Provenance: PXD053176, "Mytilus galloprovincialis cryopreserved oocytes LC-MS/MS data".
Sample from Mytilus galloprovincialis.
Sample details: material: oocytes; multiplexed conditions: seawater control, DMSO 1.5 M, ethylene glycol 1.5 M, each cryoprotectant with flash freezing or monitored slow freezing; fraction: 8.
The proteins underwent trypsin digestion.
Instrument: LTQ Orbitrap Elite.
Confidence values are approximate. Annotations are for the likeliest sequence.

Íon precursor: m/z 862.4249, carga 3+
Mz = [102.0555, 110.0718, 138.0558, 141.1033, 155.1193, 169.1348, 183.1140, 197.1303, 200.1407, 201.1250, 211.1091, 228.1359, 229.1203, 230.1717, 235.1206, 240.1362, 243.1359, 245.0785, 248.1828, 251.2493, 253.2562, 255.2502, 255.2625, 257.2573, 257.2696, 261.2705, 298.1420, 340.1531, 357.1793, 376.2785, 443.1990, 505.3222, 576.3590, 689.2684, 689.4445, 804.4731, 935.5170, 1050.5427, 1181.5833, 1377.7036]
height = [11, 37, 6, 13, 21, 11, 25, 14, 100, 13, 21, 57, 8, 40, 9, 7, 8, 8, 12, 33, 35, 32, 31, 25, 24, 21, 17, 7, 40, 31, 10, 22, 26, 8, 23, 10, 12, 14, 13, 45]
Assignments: [(376.2785, "y1"), (505.3222, "y2"), (576.3590, "y3"), (689.4445, "y4"), (804.4731, "y5"), (935.5170, "y6"), (1050.5427, "y7"), (1181.5833, "y8"), (1377.7036, "y10"), (228.1359, "b2"), (357.1793, "b3"), (211.1091, "b2-NH3"), (340.1531, "b3-NH3"), (200.1407, "a2"), (169.1348, "internal PV-CO"), (197.1303, "internal PV"), (201.1250, "internal EV-CO"), (229.1203, "internal EV"), (235.1206, "internal HP"), (243.1359, "internal LE"), (245.0785, "internal DE"), (443.1990, "internal PVMD"), (689.2684, "internal PVMDMD"), (102.0555, "imm. E"), (110.0718, "imm. H"), (230.1717, "cleaved tag")]
Leading candidate: NLEVASVDENHPVMDMDLAEK(tmt) (confident)
Theoretical neutral mass: 2584.2352 Da
Error: +6.8 ppm
Intensity explained: 66%
Bonds covered: 11 of 20
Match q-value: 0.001
Taxon: Mytilus galloprovincialis
Observed mass: 2584.253 Da
Residues whose order the peaks leave open: N1-L2, V4-H11, P12-V13